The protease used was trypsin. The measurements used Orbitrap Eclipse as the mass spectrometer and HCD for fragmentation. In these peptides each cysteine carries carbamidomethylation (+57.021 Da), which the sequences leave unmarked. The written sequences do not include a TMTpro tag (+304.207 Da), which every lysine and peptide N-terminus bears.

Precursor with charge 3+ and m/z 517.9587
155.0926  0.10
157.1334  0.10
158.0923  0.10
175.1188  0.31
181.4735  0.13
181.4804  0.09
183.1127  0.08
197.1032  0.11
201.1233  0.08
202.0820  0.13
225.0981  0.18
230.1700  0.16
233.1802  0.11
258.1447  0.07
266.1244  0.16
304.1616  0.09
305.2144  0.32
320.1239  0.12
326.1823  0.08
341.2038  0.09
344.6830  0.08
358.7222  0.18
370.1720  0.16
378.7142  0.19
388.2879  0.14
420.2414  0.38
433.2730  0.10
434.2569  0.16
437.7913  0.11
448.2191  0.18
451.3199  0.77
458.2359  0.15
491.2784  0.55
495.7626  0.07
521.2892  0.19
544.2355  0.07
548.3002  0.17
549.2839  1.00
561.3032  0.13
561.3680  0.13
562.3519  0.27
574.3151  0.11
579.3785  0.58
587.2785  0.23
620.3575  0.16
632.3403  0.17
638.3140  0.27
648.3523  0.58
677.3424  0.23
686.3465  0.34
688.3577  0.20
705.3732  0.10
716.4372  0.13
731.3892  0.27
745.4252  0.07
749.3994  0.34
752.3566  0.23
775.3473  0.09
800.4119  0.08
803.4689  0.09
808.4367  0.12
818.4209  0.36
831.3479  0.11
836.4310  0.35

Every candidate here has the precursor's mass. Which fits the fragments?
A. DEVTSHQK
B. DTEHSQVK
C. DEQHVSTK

Which one? A, DEVTSHQK. Matched b and y fragment ions: 10 for A, 3 for B and 4 for C.

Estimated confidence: 99%
Annotated peaks: 183.1127 = int VT-H2O, 197.1032 = int SH-CO, 201.1233 = int VT, 225.0981 = int SH, 266.1244 = int HQ, 305.2144 = intact tag, 358.7222 = y3++, 420.2414 = b1+, 451.3199 = y1+, 521.2892 = a2+, 549.2839 = b2+, 561.3680 = y2-H2O+, 562.3519 = y2-NH3+, 579.3785 = y2+, 620.3575 = a3+, 648.3523 = b3+, 716.4372 = y3+, 731.3892 = b4-H2O+, 749.3994 = b4+, 803.4689 = y4+, 808.4367 = a5+, 818.4209 = b5-H2O+, 836.4310 = b5+